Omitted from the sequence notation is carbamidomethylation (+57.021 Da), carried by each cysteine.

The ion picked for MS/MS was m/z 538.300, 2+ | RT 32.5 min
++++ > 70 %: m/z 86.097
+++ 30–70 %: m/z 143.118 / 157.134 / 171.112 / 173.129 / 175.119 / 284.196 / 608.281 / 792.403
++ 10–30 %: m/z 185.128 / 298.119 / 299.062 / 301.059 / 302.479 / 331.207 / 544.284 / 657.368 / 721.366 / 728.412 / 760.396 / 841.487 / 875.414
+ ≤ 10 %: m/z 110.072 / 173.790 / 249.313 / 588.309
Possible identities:
1) VALAIAM(ox)SGAR: 99%
Modified residues: oxidation on M7
Elemental formula: C45H82N14O14S
Monoisotopic mass: 1074.5856 Da
Cleavages seen: 5 of 10
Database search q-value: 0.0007
Neutral mass: 1074.585 Da
Order taken from the database: V1-A2, A6-A10
Marked peaks:
86.097  imm. L/I
171.112  b2
143.118  a2
175.119  y1
284.196  b3
608.281  y6
157.134  internal AL-CO
792.403  y8
721.366  y7
185.128  internal AL
657.368  y7-CH4SO
544.284  y6-CH4SO
841.487  y9-CH4SO

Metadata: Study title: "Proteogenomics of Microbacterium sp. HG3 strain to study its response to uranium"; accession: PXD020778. Sample origin: Microbacterium sp. Recorded for this sample: strain: HG3. Digestion of the proteins employed trypsin. Acquisition instrument: Q Exactive HF.